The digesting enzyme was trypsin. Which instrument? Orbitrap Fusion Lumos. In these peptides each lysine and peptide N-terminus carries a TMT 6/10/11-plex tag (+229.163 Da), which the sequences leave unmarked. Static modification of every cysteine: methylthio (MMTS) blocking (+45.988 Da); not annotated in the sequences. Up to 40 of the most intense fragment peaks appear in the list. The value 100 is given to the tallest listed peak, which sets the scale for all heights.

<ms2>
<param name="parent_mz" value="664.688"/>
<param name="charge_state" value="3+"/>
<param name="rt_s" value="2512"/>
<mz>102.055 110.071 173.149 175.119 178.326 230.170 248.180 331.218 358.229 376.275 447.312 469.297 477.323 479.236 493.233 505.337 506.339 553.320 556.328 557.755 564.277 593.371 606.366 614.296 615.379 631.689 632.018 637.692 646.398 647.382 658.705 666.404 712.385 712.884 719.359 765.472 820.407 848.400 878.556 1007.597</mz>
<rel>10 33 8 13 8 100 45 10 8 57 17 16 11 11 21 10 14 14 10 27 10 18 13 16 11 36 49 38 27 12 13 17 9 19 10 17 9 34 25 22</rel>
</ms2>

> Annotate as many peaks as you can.
175.12 y1 +R | 553.32 y4 +HQL | 666.40 y5 +L | 765.47 y6 +V | 878.56 y7 +L | 1007.60 y8 +E | 331.22 b1 +T | 556.33 b4 +PGA | 719.36 b5 +M(+31.99) | 848.40 b6 +E | 493.23 b7(2+) +H | 557.76 b8(2+) +E | 614.30 b9(2+) +L | 820.41 a6 | 102.06 Imm-E | 110.07 Imm-H | 230.17 whole tag

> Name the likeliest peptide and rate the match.
TPGAM(+31.99)EHELVLHQLR
Confidence: 90%

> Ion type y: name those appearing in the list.
y1, y4, y5, y6, y7 and y8.